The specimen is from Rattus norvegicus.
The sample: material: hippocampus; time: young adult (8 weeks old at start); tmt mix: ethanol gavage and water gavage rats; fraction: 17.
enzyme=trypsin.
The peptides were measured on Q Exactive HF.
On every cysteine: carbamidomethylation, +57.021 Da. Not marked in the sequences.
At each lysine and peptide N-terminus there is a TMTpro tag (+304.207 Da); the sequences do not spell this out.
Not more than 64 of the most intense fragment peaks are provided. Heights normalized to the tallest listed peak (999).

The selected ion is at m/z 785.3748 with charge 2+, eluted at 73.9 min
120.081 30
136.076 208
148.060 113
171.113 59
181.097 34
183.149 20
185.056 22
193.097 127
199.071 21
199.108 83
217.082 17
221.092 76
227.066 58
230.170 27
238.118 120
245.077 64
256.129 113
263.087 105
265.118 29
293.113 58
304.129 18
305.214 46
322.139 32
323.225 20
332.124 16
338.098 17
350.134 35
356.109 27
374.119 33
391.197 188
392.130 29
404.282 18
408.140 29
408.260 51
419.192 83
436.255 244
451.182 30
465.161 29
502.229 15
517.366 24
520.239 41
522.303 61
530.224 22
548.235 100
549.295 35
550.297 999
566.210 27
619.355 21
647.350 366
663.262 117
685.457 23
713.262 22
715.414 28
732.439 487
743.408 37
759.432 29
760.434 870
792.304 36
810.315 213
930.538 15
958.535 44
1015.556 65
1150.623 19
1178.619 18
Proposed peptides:
1. MNPLPTGYEDE	99%
Backbone bonds with an ion: 10 of 10 | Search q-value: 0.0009 | Source protein: Cytochrome c oxidase subunit 6A1, mitochondrial (Cox6a1, P10818) | Protein's organism: Rattus norvegicus | Measured neutral mass: 1568.735 Da | Specificity: one end was not made by the enzyme | Residues whose order the peaks leave open: none
Fragment assignments:
120.081 30 ?
136.076 208 imm. Y
148.060 113 y1+
171.113 59 int. PT-CO
181.097 34 int. PT-H2O
183.149 20 ?
185.056 22 ?
193.097 127 int. GY-CO
199.071 21 ?
199.108 83 int. PT
217.082 17 ?
221.092 76 int. GY
227.066 58 ?
230.170 27 ?
238.118 120 int. PTG-H2O
245.077 64 y2-H2O+
256.129 113 int. PTG
263.087 105 y2+
265.118 29 int. YE-CO
293.113 58 int. YE
304.129 18 int. TGY-H2O
305.214 46 cleaved tag
322.139 32 int. TGY
323.225 20 ?
332.124 16 int. GYE-H2O
338.098 17 ?
350.134 35 int. GYE
356.109 27 ?
374.119 33 y3-H2O+
391.197 188 ?
392.130 29 y3+
404.282 18 ?
408.140 29 int. YED
408.260 51 a1+
419.192 83 int. PTGY
436.255 244 b1+
451.182 30 int. TGYE
465.161 29 int. GYED
502.229 15 ?
517.366 24 ?
520.239 41 ?
522.303 61 a2+
530.224 22 ?
548.235 100 int. PTGYE
549.295 35 ?
550.297 999 b2+
566.210 27 ?
619.355 21 a3+
647.350 366 b3+
663.262 117 int. PTGYED
685.457 23 ?
713.262 22 y6+
715.414 28 ?
732.439 487 a4+
743.408 37 b4-NH3+
759.432 29 ?
760.434 870 b4+
792.304 36 y7-H2O+
810.315 213 y7+
930.538 15 a6+
958.535 44 b6+
1015.556 65 b7+
1150.623 19 a8+
1178.619 18 b8+